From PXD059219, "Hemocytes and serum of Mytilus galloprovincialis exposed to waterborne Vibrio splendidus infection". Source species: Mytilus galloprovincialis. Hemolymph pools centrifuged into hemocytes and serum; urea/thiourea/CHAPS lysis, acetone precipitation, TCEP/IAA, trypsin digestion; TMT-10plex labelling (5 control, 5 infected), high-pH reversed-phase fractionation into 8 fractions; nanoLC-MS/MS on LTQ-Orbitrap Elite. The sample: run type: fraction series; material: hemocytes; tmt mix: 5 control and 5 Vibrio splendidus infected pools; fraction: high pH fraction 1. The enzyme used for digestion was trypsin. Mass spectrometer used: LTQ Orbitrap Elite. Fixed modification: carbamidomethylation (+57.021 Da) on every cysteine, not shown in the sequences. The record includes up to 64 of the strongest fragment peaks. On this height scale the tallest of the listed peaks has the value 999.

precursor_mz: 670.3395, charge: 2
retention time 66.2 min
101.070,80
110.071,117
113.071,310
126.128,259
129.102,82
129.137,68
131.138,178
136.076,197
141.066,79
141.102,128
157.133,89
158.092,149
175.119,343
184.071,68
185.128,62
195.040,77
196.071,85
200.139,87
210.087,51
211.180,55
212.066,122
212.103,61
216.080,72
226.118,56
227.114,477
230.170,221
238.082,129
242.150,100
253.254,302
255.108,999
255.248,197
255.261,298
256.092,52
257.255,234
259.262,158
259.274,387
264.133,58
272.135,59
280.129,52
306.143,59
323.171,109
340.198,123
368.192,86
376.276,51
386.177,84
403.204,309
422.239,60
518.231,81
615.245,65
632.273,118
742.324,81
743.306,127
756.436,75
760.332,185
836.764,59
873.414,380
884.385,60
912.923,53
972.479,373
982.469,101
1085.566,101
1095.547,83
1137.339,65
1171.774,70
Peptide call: [Delta:H(2)C(2)]-NNIVIQNDNNR [high, 90%]
Calculated monoisotopic mass: 1338.6640 Da
Mass error: +0.3 ppm
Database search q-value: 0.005
Observed mass: 1338.664 Da
Order taken from the database: none
Labelled peaks:
101.070,80 [immonium Q]
110.071,117 [?]
113.071,310 [a(1)]
126.128,259 [?]
129.102,82 [?]
129.137,68 [?]
131.138,178 [?]
136.076,197 [?]
141.066,79 [b(1)]
141.102,128 [?]
157.133,89 [?]
158.092,149 [y(1)-NH3]
175.119,343 [y(1)]
184.071,68 [?]
185.128,62 [?]
195.040,77 [?]
196.071,85 [?]
200.139,87 [?]
210.087,51 [?]
211.180,55 [?]
212.066,122 [?]
212.103,61 [?]
216.080,72 [?]
226.118,56 [?]
227.114,477 [a(2)]
230.170,221 [?]
238.082,129 [b(2)-NH3]
242.150,100 [internal IQ]
253.254,302 [?]
255.108,999 [b(2)]
255.248,197 [?]
255.261,298 [?]
256.092,52 [?]
257.255,234 [?]
259.262,158 [?]
259.274,387 [?]
264.133,58 [?]
272.135,59 [y(2)-NH3]
280.129,52 [?]
306.143,59 [?]
323.171,109 [?]
340.198,123 [a(3)]
368.192,86 [b(3)]
376.276,51 [?]
386.177,84 [y(3)-NH3]
403.204,309 [y(3)]
422.239,60 [?]
518.231,81 [y(4)]
615.245,65 [y(5)-NH3]
632.273,118 [y(5)]
742.324,81 [y(6)-H2O]
743.306,127 [y(6)-NH3]
756.436,75 [?]
760.332,185 [y(6)]
836.764,59 [?]
873.414,380 [y(7)]
884.385,60 [?]
912.923,53 [?]
972.479,373 [y(8)]
982.469,101 [?]
1085.566,101 [y(9)]
1095.547,83 [?]
1137.339,65 [?]
1171.774,70 [?]